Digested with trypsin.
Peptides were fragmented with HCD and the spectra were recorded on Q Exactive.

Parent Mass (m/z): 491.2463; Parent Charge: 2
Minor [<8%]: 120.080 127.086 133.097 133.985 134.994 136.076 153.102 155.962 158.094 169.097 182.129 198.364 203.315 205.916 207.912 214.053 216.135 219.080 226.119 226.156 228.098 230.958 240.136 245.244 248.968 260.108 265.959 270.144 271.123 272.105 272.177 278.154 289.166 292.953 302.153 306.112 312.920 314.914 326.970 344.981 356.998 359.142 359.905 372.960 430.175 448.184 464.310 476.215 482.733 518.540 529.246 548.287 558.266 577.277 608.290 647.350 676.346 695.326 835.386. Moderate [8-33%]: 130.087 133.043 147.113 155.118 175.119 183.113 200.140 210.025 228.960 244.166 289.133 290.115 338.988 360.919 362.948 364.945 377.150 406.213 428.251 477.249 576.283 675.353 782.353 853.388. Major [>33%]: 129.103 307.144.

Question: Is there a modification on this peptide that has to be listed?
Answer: Yes: carbamidomethylation on C8.

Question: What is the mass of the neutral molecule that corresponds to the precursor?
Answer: 980.478 Da, which is the difference m/z − 1.00728 multiplied by 2.

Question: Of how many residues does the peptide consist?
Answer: It has 9 residues.

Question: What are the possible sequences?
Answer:
* KASSMAVC(cam)K (99%)

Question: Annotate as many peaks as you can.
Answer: [(147.113, "y1"), (307.144, "y2"), (406.213, "y3"), (477.249, "y4"), (608.290, "y5"), (695.326, "y6"), (782.353, "y7"), (853.388, "y8"), (200.140, "b2"), (576.283, "b6"), (675.353, "b7"), (835.386, "b8"), (129.103, "y1-H2O"), (130.087, "y1-NH3"), (289.133, "y2-H2O"), (290.115, "y2-NH3"), (182.129, "b2-H2O"), (183.113, "b2-NH3"), (270.144, "b3-NH3"), (558.266, "b6-H2O"), (548.287, "a6"), (482.733, "p-NH3^2+"), (302.153, "int(MAV)"), (306.112, "int(SSM)"), (377.150, "int(ASSM)"), (133.043, "imm. C(cam)")]

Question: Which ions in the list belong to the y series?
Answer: y1, y2, y3, y4, y5, y6, y7 and y8.

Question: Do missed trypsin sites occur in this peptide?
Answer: Yes, 1; the enzyme did not cut after K1.

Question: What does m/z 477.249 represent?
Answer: You are looking at y4 at m/z 477.249, which corresponds to the last 4 residues (AVCK), charge 1+.

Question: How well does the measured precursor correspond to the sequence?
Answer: The calculated value is m/z 491.2464, and the resulting error is -0.3 ppm.